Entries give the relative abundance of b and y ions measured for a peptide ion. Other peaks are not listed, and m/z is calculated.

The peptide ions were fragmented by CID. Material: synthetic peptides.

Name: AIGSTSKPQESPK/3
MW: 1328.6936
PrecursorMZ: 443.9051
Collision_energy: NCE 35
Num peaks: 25
147.113 1 y1
185.128 15 b2
242.150 1 b3
244.166 1 y2
323.182 1 b7^2
329.182 2 b4
331.198 1 y3
343.179 1 y6^2
371.708 1 b8^2
407.227 1 y7^2
430.230 2 b5
435.738 1 b9^2
450.743 1 y8^2
460.240 1 y4
501.267 6 y9^2
517.262 1 b6
543.775 1 b11^2
544.783 6 y10^2
573.293 100 y11^2
588.299 1 y5
629.836 1 y12^2
645.357 1 b7
685.352 1 y6
900.479 1 y8
999.511 1 b10

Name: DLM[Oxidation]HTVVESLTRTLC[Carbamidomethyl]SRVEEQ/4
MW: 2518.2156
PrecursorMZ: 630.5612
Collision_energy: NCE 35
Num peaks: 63
229.118 4 b2
257.110 1 b4^2
276.119 3 y2
357.168 5 b6^2
374.185 1 y6^2
376.154 1 b3
405.162 2 y3
406.702 10 b7^2
426.547 2 y10^3
454.201 2 y7^2
460.230 1 y11^3
466.906 3 b12^3
471.223 11 b8^2
497.924 5 y12^3
504.230 4 y4
510.743 2 y8^2
513.213 2 b4
514.740 11 b9^2
526.935 5 y13^3
538.284 4 b14^3
561.266 3 y9^2
569.949 8 y14^3
571.282 16 b10^2
591.627 7 b15^3
602.972 51 y15^3
614.260 13 b5
620.638 4 b16^3
621.805 53 b11^2
635.995 1 y16^3
639.317 10 y10^2
660.331 2 y5
669.677 2 y17^3
672.672 8 b17^3
689.841 72 y11^2
699.856 5 b12^2
705.694 23 b18^3
713.329 16 b6
715.364 5 y18^3
746.383 12 y12^2
747.363 9 y6
748.709 52 b19^3
750.380 10 b13^2
764.375 27 y19^3
789.899 32 y13^2
791.723 100 b20^3
806.922 6 b14^2
812.397 10 b7
854.420 28 y14^2
886.937 3 b15^2
903.954 7 y15^2
907.394 4 y7
930.453 1 b16^2
941.440 4 b8
953.489 1 y16^2
1008.504 1 b17^2
1020.478 1 y8
1028.472 3 b9
1072.542 1 y18^2
1121.526 1 y9
1122.559 1 b19^2
1141.556 1 b10
1202.602 1 y20^2
1491.758 1 y12

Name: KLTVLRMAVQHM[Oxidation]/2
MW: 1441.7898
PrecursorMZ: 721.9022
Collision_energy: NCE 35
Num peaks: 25
242.186 2 b2
303.112 19 y2
343.234 1 b3
431.171 6 y3
442.302 4 b4
457.286 2 b8^2
530.239 11 y4
555.386 4 b5
570.850 8 b10^2
601.276 24 y5
601.313 24 y10^2
639.379 100 b11^2
657.855 19 y11^2
711.488 6 b6
732.317 3 y6
842.528 11 b7
888.418 9 y7
913.565 24 b8
1001.502 7 y8
1012.634 52 b9
1100.570 3 y9
1140.692 49 b10
1201.618 7 y10
1277.751 19 b11
1314.702 4 y11